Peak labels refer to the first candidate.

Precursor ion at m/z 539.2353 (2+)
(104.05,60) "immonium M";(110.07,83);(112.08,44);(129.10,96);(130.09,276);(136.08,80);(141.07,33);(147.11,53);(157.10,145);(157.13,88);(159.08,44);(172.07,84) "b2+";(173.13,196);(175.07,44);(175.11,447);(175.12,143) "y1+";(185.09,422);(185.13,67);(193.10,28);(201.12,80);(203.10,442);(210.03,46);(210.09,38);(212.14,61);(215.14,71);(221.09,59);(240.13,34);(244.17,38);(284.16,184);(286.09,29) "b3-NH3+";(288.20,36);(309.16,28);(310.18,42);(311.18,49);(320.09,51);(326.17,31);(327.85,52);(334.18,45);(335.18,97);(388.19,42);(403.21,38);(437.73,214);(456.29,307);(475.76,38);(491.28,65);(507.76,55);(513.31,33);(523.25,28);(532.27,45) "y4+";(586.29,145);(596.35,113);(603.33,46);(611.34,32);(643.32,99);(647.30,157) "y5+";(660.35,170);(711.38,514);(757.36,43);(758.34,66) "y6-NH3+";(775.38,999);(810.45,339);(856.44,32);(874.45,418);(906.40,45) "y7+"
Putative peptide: GNMQDEIDR
Certainty: fairly high
Modifications: none; Theoretical neutral mass: 1076.4557 Da; Precursor error: +0.3 ppm; Intensity explained: 8%; Bonds covered: 4 of 8; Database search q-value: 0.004; Neutral mass: 1076.456 Da

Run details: The proteins underwent trypsin digestion. Data were collected with HCD fragmentation on Orbitrap Exploris 480.